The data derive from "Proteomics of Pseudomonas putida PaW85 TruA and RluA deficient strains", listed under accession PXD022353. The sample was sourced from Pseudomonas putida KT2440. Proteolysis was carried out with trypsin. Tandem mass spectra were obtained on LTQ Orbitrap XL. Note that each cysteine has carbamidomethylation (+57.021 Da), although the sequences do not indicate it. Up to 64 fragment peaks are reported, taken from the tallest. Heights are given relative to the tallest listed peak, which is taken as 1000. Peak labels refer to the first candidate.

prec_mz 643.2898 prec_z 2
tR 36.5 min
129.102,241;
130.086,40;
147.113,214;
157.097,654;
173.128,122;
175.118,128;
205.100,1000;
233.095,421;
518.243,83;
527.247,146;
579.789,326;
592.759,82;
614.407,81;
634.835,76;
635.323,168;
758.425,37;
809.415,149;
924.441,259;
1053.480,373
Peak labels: y1-H2O 129.102, y1-NH3 130.086, y1 147.113, a2 205.100, b2 233.095, y9-H2O++ 518.243, y9++ 527.247, y10++ 592.759, y7 809.415, y8 924.441, y9 1053.480
Top candidate: TMEDGAKDYQK, near certain
Modifications: none | Theoretical neutral mass: 1284.5656 Da | Mass error: -0.4 ppm | Share of listed intensity explained: 65% | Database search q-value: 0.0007 | Protein match: Ribose ABC transporter, periplasmic ribose-binding subunit (rbsB, Q88K38) | Measured neutral mass: 1284.565 Da | Order taken from the database: G5-Q10